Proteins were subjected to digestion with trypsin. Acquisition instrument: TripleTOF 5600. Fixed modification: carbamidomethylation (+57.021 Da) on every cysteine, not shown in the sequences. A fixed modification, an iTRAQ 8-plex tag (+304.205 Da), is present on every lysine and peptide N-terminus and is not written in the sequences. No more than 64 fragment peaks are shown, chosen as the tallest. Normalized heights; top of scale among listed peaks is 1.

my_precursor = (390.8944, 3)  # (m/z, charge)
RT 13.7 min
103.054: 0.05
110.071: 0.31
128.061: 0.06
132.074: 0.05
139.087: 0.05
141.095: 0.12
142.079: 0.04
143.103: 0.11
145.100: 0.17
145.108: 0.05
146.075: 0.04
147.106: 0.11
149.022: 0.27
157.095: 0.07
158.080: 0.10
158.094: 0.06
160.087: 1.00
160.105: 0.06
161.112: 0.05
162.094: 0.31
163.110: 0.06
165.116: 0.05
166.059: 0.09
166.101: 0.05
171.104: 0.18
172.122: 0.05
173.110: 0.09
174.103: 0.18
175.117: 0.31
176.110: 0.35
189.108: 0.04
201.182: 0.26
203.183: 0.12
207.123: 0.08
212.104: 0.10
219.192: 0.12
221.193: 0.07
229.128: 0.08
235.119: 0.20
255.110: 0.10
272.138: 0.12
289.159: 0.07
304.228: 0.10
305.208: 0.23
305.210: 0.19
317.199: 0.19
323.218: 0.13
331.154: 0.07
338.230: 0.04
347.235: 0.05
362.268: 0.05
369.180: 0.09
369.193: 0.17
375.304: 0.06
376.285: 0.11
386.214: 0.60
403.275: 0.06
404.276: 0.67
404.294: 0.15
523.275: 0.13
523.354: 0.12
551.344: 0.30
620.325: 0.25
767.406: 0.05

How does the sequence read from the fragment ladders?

Precursor at m/z 390.8944 and 3+, hence neutral mass 1169.661 Da.

y fragments, read from the C-terminus, starting with one water and one proton (19.018):
y1 175.117: +156.099 = R
y2 289.159: +114.042 = N
y3 386.214: +97.055 = P
y4 523.275: +137.061 = H
y5 620.325: +97.050 = P
y6 767.406: +147.081 = F
Step from the final y ion to the whole peptide (MH+): 403.26 = V with the terminal +304.21

Reading from the N-terminal end, the b series starts at a proton (1.007):
b1 404.276: +403.269 = V with the terminal +304.21
b2 551.344: +147.068 = F

With a calculated mass of 1169.661 Da, VFPHPNR is the matched peptide.

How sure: 0.99
Annotated peaks: 110.071 is imm(H); 158.094 is y1-NH3; 175.117 is y1; 272.138 is y2-NH3; 289.159 is y2; 305.210 is whole tag; 369.193 is y3-NH3; 376.285 is a1; 386.214 is y3; 404.276 is b1; 523.275 is y4; 523.354 is a2; 551.344 is b2; 620.325 is y5; 767.406 is y6